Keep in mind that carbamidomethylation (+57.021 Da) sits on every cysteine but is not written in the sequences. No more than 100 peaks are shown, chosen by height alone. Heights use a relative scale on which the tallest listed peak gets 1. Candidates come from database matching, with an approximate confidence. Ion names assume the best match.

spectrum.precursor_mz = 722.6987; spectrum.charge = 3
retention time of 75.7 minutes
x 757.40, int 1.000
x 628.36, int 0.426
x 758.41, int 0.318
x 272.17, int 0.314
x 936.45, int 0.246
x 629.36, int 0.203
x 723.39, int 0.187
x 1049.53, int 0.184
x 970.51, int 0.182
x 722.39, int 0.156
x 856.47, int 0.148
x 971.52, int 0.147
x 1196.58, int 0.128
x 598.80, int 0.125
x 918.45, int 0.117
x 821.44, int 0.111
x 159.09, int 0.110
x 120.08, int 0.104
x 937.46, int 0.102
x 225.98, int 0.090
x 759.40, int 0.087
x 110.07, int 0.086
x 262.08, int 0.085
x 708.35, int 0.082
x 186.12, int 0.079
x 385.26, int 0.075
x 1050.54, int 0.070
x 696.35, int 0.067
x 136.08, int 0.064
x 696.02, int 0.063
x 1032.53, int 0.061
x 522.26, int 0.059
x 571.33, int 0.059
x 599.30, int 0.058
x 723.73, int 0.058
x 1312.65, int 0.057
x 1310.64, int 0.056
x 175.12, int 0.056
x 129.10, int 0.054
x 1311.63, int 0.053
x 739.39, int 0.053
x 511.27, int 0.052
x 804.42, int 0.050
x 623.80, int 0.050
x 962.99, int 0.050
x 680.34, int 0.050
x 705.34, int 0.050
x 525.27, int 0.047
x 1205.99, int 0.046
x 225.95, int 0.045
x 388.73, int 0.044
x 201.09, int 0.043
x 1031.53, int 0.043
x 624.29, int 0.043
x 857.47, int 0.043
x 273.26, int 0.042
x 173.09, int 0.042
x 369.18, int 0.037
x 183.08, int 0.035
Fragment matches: y1 at 175.12 | y2 at 272.17 | y3 at 385.26 | y4 at 571.33 | y5 at 628.36 | y6 at 757.40 | y7 at 856.47 | y8 at 970.51 | b2 at 201.09 | b5 at 522.26 | b6 at 708.35 | b7 at 821.44 | b8 at 936.45 | b9 at 1049.53 | b9++ at 525.27 | b10 at 1196.58 | b10++ at 598.80 | b12++ at 705.34 | y6-H2O at 739.39 | b2-H2O at 183.08 | b8-H2O at 918.45 | b9-H2O at 1031.53 | b12-H2O++ at 696.35 | a2 at 173.09 | int M[Oxidation]N at 262.08 | imm. H at 110.07 | imm. W at 159.09 | b10++ isotope at 599.30 | y5 isotope at 629.36 | y6 isotope at 758.41 | y7 isotope at 857.47 | b8 isotope at 937.46 | y8 isotope at 971.52 | b9 isotope at 1050.54
Sequence: EAIAHWIDLM[Oxidation]NVEGWIPR [very high, 99%]
Formula: C99H148N26O27S
Precursor mass error: +0.7 ppm
Share of listed intensity explained: 75%
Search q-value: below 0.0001

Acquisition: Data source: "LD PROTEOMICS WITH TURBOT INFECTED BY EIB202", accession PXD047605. The sample was prepared from Scophthalmus maximus. Recorded for this sample: material: liver lipid droplets; time: 48 hours post-injection; treatment: PBS injection (control). Digested with trypsin. Fragmentation was carried out by HCD, with Q Exactive HF as the instrument.